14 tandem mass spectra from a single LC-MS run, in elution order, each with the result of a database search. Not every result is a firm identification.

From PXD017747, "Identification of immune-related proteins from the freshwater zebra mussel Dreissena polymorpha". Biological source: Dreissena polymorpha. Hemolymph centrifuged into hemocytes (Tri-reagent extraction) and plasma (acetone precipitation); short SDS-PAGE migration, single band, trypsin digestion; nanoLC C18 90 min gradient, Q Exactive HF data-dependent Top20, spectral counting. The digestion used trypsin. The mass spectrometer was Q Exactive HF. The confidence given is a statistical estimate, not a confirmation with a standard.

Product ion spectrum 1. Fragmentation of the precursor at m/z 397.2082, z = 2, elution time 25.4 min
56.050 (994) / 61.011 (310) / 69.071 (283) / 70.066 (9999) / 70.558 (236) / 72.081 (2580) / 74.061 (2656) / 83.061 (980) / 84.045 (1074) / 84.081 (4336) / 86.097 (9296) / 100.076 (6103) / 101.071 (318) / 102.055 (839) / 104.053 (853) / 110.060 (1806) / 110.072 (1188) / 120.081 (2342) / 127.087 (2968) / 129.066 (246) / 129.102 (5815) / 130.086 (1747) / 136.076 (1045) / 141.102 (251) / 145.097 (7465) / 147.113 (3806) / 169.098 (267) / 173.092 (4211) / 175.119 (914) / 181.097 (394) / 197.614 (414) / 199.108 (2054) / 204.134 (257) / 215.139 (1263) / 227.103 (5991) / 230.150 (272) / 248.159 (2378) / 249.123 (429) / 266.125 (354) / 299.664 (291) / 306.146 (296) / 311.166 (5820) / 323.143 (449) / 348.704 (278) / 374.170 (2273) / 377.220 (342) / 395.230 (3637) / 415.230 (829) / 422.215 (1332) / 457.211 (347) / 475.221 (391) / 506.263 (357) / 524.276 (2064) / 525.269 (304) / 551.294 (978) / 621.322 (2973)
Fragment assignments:
| m/z | ion |
|---|---|
| 147.113 | y1 +K |
| 248.159 | y2 +T |
| 395.230 | y3 +F |
| 524.276 | y4 +E |
| 621.322 | y5 +P |
| 311.166 | y5^2 |
| 173.092 | b2 +AT |
| 129.102 | y1-18 |
| 130.086 | y1-17 |
| 230.150 | y2-18 |
| 377.220 | y3-18 |
| 506.263 | y4-18 |
| 145.097 | a2 |
| 181.097 | int(TP-18) |
| 199.108 | int(TP) |
| 227.103 | int(PE) |
| 249.123 | int(FT) |
| 374.170 | int(PEF) |
| 475.221 | int(TPEF) |
| 70.066 | P immonium |
| 74.061 | T immonium |
| 84.045 | E-18 immonium |
| 84.081 | K-17 immonium |
| 102.055 | E immonium |
| 120.081 | F immonium |
Peptide matches: {"ATPEFTK": "90%"}

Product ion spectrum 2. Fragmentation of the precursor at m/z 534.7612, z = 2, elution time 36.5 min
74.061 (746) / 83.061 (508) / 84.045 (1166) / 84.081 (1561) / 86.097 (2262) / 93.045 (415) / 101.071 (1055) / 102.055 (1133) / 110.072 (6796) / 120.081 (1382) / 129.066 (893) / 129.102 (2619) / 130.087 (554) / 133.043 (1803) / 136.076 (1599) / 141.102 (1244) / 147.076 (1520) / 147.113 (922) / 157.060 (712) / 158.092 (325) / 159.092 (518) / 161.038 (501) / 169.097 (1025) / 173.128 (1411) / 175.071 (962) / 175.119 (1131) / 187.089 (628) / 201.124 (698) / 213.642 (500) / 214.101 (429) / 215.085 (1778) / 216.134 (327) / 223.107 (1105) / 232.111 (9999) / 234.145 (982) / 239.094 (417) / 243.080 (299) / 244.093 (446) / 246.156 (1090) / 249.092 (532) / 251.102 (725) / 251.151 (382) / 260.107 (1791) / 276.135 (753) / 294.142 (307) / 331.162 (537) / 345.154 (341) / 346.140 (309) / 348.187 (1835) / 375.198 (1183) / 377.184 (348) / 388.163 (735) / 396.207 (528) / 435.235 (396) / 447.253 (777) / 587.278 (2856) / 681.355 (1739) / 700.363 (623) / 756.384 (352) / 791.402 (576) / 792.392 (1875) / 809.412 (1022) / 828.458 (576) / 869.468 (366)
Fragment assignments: none made
Peptide matches: unidentified

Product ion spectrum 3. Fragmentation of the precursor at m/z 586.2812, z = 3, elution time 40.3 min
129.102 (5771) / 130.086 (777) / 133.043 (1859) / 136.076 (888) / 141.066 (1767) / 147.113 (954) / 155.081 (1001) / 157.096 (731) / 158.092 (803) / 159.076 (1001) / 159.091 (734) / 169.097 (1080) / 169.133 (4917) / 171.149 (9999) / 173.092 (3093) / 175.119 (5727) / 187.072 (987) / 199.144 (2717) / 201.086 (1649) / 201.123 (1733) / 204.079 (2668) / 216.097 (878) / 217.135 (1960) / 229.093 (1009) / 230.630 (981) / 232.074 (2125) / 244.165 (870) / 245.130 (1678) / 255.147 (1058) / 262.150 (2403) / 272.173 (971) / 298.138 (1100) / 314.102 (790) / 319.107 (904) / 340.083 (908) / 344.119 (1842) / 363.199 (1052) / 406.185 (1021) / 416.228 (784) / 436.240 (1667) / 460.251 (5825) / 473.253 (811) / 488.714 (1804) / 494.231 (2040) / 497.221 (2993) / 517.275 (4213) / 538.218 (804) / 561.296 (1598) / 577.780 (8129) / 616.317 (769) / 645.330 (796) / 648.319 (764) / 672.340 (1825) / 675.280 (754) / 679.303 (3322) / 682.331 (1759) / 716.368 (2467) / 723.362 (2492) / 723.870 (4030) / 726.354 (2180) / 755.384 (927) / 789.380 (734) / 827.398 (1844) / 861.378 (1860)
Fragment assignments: none made
Peptide matches: not identified

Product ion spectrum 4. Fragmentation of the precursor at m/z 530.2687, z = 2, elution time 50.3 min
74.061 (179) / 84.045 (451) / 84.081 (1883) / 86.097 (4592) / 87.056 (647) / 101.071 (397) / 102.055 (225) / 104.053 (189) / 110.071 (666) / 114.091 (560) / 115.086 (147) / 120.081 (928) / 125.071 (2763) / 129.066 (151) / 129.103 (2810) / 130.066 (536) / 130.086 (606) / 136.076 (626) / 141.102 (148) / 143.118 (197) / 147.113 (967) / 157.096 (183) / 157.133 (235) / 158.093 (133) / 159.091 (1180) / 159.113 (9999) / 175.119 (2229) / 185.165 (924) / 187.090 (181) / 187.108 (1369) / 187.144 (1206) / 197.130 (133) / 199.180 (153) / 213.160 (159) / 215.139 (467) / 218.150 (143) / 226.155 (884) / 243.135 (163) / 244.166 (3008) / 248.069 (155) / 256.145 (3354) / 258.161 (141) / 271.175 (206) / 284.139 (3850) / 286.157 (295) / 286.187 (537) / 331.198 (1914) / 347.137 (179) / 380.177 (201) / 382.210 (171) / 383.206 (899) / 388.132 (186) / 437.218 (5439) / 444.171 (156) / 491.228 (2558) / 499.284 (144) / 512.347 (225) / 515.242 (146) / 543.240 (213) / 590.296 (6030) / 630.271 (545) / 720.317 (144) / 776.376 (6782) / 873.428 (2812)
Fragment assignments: none made
Peptide matches: not identified

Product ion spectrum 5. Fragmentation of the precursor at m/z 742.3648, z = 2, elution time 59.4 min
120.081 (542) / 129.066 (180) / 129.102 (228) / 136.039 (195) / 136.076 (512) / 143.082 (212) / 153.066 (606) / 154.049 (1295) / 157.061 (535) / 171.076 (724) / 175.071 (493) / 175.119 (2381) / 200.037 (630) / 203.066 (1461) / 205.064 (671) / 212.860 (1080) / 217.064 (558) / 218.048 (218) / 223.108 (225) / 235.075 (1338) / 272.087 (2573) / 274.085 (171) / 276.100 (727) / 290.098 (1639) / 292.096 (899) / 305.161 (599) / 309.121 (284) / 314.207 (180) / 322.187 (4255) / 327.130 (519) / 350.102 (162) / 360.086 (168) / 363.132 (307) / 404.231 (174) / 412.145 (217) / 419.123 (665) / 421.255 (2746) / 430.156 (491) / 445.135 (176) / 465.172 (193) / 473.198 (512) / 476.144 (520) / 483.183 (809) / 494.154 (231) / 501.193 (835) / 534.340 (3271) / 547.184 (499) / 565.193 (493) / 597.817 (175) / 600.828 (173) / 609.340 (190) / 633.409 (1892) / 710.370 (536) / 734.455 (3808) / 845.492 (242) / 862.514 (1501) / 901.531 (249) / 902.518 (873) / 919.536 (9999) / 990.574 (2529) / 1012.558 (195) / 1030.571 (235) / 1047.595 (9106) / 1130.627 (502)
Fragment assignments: none made
Peptide matches: not identified

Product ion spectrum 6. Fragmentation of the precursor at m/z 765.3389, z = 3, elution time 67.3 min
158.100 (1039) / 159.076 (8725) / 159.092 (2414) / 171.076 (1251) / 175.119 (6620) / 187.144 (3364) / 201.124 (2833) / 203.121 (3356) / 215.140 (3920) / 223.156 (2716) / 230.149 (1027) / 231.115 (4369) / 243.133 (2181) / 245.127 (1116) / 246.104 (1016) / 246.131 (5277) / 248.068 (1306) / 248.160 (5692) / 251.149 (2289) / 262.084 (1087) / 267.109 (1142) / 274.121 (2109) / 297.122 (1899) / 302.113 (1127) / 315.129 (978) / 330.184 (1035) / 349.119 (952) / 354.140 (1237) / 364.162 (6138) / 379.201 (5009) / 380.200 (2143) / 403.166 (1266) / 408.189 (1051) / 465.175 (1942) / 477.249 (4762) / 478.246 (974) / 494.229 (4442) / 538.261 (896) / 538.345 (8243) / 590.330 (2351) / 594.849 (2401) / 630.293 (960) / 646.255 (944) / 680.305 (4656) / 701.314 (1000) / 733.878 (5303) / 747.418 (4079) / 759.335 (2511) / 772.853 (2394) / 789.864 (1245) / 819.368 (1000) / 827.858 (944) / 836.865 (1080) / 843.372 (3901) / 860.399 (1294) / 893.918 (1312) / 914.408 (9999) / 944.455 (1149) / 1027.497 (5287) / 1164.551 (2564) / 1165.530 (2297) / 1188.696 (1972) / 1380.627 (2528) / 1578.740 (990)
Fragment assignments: none made
Peptide matches: no confident match

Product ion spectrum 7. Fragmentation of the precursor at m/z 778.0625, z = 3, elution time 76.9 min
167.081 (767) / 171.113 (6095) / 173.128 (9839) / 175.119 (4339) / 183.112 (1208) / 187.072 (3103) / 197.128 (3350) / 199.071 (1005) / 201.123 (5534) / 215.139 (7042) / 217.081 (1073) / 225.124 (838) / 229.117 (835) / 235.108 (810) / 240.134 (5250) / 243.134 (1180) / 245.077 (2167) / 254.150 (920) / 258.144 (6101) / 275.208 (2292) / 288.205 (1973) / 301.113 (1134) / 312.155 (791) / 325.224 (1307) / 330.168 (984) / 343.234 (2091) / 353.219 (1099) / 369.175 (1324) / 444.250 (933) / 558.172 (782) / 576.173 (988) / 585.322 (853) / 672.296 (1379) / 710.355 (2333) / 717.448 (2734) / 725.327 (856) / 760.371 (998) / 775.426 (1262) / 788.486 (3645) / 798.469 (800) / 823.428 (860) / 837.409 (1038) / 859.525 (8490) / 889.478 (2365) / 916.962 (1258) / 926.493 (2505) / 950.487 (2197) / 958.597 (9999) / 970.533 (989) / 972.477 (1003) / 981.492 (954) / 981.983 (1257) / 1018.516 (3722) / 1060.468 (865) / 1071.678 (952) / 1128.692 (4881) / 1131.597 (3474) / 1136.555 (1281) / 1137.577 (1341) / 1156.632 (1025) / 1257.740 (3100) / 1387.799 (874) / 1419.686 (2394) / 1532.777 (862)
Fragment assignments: none made
Peptide matches: unknown

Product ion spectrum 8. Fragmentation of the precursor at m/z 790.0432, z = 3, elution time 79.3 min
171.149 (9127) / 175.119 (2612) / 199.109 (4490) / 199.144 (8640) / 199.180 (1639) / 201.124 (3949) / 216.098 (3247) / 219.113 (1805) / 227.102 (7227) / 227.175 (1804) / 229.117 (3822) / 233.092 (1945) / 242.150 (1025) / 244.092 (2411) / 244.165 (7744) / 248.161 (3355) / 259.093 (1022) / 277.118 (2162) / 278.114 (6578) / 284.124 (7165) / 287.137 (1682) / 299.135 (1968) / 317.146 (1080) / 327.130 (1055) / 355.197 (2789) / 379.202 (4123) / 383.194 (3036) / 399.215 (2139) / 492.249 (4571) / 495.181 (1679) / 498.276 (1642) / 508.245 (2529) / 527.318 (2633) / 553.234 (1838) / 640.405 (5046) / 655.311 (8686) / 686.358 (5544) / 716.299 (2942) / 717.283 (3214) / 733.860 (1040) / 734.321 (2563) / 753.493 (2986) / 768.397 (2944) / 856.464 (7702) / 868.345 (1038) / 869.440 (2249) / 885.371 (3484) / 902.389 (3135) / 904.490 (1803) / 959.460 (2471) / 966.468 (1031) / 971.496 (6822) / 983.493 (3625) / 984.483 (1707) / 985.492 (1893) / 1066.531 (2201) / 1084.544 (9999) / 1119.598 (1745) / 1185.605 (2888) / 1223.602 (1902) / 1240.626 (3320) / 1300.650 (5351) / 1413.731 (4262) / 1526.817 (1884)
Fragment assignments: none made
Peptide matches: unknown
Some peaks fit a peptide that may have been co-isolated: VVVEESQALLDTLDGISTVHSR (3+, m/z 790.08): y1 175.119, b2 199.144, y4 498.276, y6 686.358, y8 856.464, y9 971.496, y12 1300.650, y13 1413.731, y14 1526.817

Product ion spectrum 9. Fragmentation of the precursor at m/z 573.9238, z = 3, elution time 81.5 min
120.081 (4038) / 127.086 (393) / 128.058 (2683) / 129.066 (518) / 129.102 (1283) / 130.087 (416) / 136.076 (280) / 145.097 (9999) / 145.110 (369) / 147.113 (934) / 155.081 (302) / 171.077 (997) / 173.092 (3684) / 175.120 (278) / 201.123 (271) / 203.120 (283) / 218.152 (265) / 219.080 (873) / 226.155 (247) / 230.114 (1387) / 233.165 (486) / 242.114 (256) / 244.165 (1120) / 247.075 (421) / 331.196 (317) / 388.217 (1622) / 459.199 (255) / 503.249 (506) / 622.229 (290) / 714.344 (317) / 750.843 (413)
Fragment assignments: none made
Peptide matches: no reliable match

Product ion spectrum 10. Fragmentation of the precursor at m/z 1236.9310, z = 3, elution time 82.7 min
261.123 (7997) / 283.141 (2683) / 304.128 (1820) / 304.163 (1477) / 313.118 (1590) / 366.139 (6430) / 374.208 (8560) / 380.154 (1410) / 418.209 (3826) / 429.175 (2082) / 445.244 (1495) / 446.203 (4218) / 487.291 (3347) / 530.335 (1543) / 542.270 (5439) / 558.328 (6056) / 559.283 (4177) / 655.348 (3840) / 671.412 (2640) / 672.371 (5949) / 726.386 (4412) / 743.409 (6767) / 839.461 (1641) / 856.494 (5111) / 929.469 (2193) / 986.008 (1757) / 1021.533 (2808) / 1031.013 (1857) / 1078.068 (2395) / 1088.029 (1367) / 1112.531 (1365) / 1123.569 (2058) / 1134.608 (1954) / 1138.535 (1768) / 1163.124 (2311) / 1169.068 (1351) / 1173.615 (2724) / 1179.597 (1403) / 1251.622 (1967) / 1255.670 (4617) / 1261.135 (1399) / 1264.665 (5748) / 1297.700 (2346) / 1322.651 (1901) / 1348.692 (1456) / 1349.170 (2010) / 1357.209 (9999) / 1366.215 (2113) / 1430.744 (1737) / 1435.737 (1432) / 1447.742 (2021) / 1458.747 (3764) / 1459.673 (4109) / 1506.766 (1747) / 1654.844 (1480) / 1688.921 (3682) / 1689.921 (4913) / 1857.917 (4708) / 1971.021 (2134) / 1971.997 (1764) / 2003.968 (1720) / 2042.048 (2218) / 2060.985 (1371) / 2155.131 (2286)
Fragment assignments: none made
Peptide matches: no peptide assigned

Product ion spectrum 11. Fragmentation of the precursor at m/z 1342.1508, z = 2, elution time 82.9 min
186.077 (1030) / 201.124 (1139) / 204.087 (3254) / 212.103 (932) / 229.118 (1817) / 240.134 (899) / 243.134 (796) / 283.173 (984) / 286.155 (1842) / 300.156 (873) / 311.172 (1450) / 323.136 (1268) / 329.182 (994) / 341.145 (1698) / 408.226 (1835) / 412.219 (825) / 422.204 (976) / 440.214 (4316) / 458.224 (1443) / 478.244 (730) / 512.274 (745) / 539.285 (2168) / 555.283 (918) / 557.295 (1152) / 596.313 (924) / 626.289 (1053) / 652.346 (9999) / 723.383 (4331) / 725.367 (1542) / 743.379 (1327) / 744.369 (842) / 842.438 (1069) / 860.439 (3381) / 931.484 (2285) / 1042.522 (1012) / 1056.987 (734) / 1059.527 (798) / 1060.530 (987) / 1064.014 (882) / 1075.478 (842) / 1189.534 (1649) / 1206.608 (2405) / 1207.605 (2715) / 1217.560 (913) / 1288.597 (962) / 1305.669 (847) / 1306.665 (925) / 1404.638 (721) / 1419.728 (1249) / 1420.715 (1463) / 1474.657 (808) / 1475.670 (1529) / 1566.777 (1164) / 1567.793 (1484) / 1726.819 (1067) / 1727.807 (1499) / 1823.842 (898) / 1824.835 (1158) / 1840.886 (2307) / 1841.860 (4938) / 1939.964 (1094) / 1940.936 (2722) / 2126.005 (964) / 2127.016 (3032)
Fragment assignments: none made
Peptide matches: unknown

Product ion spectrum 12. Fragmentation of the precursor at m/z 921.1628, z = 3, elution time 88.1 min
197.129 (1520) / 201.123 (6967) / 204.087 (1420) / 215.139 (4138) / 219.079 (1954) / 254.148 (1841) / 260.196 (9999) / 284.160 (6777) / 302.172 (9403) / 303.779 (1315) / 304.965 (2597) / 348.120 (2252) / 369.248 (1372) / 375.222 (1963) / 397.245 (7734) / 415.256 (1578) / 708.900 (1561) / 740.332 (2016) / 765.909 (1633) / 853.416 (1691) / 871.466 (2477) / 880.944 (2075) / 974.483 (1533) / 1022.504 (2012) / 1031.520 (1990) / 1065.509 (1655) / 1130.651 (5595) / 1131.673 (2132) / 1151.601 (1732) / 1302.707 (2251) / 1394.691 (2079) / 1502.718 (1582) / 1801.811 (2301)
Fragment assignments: none made
Peptide matches: no reliable match

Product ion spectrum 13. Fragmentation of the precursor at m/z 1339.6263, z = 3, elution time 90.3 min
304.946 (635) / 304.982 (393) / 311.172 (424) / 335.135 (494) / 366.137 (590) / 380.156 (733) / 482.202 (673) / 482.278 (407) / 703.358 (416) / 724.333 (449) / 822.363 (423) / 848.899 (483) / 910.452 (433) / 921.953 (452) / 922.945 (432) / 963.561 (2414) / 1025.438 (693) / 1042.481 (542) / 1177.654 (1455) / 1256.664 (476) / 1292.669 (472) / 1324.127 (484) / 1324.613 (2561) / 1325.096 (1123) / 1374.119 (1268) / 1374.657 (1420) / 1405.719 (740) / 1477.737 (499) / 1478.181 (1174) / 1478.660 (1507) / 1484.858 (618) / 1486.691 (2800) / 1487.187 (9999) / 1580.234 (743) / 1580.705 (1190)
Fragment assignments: none made
Peptide matches: unknown

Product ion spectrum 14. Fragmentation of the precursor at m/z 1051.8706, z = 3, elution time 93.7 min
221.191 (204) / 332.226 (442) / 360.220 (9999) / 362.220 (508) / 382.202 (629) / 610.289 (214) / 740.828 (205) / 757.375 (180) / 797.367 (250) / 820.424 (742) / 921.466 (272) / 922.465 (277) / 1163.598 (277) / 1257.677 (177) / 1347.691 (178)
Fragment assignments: none made
Peptide matches: unassigned